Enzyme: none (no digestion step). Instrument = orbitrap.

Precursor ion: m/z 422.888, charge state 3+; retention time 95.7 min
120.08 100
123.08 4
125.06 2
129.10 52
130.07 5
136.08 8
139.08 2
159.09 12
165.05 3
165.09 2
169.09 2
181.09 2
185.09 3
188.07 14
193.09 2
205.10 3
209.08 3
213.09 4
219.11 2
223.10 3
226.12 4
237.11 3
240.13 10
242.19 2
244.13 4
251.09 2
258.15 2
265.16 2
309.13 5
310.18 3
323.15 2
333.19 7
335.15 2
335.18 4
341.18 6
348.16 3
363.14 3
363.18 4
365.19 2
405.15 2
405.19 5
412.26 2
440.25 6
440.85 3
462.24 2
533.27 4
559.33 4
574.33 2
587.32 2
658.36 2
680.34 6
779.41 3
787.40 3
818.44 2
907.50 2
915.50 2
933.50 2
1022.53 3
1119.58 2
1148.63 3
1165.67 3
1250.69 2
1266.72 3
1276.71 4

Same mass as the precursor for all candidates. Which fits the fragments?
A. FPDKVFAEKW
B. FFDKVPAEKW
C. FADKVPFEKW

Answer: A (FPDKVFAEKW). The b and y ions that match come to 10 for A, 6 for B and 7 for C.

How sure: 99%
Fragment matches: [(120.08, "imm F"), (159.09, "imm W"), (185.09, "internal PD-CO"), (205.10, "y1"), (213.09, "internal PD"), (219.11, "internal FA"), (240.13, "internal EK-H2O"), (244.13, "internal DK"), (258.15, "internal EK"), (333.19, "y2"), (341.18, "internal PDK"), (348.16, "internal FAE"), (440.25, "internal PDKV"), (462.24, "y3"), (533.27, "y4"), (587.32, "b5"), (658.36, "internal PDKVFA"), (680.34, "y5"), (779.41, "y6"), (907.50, "y7"), (1022.53, "y8"), (1119.58, "y9")]